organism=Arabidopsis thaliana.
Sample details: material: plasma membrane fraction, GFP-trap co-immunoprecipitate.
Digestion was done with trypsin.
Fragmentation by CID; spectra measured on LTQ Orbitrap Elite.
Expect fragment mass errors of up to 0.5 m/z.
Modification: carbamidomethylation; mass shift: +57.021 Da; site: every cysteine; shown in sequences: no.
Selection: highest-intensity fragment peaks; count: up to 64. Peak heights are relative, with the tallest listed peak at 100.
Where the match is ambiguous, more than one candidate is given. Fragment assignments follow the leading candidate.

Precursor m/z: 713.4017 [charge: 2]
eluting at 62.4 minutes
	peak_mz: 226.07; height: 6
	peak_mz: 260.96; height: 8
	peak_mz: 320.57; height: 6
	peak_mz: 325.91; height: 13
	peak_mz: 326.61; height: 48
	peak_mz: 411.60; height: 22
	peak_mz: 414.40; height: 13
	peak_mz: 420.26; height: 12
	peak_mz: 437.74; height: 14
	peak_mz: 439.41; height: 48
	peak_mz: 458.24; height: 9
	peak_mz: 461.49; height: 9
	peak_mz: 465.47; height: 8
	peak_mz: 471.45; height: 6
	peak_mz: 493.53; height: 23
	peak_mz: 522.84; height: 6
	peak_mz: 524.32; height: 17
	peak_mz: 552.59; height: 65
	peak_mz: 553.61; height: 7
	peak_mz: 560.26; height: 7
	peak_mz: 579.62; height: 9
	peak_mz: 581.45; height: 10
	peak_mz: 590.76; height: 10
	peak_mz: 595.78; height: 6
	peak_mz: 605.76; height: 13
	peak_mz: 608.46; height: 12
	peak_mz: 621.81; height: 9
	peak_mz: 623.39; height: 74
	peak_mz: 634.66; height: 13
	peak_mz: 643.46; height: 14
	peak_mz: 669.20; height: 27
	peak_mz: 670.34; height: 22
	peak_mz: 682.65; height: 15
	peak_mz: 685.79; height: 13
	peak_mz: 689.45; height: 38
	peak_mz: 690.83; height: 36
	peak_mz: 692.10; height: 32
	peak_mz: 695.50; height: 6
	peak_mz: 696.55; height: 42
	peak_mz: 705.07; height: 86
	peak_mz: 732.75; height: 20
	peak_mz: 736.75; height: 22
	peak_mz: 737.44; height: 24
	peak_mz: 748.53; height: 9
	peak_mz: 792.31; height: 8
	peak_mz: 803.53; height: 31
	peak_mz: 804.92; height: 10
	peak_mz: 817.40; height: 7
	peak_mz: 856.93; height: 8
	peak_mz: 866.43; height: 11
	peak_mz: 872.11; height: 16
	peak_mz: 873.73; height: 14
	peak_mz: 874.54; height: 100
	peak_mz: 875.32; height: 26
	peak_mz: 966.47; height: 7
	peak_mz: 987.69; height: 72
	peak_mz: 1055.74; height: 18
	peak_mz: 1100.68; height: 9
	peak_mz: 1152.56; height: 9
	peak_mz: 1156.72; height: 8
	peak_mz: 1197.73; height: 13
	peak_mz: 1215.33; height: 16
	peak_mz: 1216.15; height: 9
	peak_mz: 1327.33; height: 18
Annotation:
* 439.41 = b_4
* 461.49 = y_5
* 552.59 = b_5
* 553.61 = b_5 isotope
* 608.46 = y_12++
* 623.39 = b_6
* 690.83 = y_7
* 736.75 = b_7
* 803.53 = y_8
* 874.54 = y_9
* 987.69 = y_10
* 1100.68 = y_11
* 1197.73 = y_12-H2O
Candidates, best first:
* PLDIIAINDTGGVK, 99%
Calculated mass: 1424.7875 Da
Error: +0.9 ppm
Cleavages seen: 7 of 13
Observed mass: 1424.789 Da